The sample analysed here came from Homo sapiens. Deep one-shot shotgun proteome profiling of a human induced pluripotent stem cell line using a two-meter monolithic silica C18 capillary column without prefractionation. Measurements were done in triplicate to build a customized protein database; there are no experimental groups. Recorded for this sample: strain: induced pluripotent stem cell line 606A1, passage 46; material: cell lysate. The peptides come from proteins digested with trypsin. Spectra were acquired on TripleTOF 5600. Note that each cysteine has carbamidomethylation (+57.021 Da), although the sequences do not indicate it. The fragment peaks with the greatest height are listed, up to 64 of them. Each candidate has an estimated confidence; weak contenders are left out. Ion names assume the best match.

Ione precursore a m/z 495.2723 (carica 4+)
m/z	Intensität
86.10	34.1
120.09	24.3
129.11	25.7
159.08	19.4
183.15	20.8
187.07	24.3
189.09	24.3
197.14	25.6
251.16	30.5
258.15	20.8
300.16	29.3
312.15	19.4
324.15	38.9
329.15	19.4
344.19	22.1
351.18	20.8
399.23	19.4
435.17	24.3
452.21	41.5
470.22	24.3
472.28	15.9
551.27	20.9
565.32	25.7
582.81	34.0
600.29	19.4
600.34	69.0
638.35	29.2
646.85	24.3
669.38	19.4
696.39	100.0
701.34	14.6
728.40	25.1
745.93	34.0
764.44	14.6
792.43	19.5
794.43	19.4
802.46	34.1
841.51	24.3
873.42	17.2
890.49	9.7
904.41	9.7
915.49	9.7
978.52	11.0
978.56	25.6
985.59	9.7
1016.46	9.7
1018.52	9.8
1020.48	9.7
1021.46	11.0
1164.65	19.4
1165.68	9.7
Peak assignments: 696.39 (y11++); 600.34 (y5+); 802.46 (y13++); 745.93 (y12++); 638.35 (y10-NH3++); 565.32 (int WHLK); 978.56 (y8+); 470.22 (b5-H2O+); 646.85 (y10++); 841.51 (y7+); 551.27 (int VQWH); 258.15 (y2-NH3+); 1164.65 (y9+)
Best hit: STGELVVQWHLKPVEQK [near certain, 99%]
Calculated mass: 1977.0684 Da
Error: -4.2 ppm
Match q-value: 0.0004
Species: Homo sapiens
Measured neutral mass: 1977.060 Da
Order not fixed by the main ion series: S1-E4, L11-K12, P13-K17